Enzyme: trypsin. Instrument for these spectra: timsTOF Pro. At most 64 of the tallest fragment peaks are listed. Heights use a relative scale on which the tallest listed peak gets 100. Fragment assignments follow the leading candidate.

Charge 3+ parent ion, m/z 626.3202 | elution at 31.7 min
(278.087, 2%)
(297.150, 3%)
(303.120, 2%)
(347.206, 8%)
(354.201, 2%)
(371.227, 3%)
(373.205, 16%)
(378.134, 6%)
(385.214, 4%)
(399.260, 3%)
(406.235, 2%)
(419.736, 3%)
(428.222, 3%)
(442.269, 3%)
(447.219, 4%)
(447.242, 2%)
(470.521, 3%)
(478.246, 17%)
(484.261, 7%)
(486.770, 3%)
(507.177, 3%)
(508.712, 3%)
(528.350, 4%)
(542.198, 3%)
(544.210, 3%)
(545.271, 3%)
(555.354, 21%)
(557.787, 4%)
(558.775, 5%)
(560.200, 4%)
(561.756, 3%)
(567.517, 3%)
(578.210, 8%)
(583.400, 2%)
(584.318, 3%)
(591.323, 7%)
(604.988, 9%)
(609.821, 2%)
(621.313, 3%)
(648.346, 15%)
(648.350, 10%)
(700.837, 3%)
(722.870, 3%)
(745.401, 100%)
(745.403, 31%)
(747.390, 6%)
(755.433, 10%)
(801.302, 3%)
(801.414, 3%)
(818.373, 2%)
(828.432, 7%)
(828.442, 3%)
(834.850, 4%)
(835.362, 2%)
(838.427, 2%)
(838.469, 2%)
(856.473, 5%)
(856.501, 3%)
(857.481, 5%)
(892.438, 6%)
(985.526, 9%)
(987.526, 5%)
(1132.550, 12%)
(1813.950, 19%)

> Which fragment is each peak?
ion	m/z
y(3)+	347.21
y(4)+	478.25
y(5)+	591.32
y(6)+	648.35
y(7)+	745.40
y(7)++	373.21
y(8)+	892.44
b(3)+	371.23
b(4)+	442.27
b(5)+	555.35
b(7)+	755.43
b(8)+	856.47
b(9)+	985.53
b(10)+	1132.55
b(15)++	801.41
y(8)-CH4SO+	828.44
b(3)-NH3+	354.20
b(8)-H2O+	838.47
b(8)-H2O++	419.74
b(9)-H2O++	484.26
b(10)-H2O++	557.79
p-CH4SO+++	604.99
int TEM[Oxidation]	378.13
int ETEM[Oxidation]	507.18
b(8)+ isotope	857.48

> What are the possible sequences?
KEIAIAETEM[Oxidation]PGLMATR 0.99

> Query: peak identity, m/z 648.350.
The identity of the m/z 648.350 peak is y(6)+: the last 6 residues (GLMATR), charge 1+.